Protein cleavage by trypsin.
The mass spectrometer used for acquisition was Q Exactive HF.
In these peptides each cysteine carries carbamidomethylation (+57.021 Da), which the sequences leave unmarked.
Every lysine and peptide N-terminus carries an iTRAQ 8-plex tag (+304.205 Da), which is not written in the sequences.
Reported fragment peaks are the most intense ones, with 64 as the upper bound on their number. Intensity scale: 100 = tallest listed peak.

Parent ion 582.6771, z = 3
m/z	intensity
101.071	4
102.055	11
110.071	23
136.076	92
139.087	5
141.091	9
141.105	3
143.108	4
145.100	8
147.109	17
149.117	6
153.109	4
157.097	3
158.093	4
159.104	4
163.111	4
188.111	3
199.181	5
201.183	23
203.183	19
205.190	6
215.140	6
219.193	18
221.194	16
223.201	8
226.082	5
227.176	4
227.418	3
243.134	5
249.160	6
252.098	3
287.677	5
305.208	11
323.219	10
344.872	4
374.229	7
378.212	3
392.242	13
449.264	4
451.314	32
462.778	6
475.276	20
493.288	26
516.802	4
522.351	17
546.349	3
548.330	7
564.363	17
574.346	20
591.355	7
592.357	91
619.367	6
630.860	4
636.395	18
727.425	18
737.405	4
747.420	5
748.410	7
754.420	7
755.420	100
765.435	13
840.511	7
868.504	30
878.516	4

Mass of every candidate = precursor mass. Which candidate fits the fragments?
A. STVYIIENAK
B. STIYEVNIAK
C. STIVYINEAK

Select A (STVYIIENAK).

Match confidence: 99%
Ions assigned:
y1 451.31
y2 522.35
y3 636.40
y4 765.44
y5 878.52
b1 392.24
b2 493.29
b3 592.36
b4 755.42
b5 868.50
y3-17 619.37
y4-18 747.42
y4-17 748.41
b2-18 475.28
b3-18 574.35
b4-18 737.41
a3 564.36
a4 727.43
a5 840.51
internal IE 243.13
imm E 102.06
imm Y 136.08
cleaved tag 305.21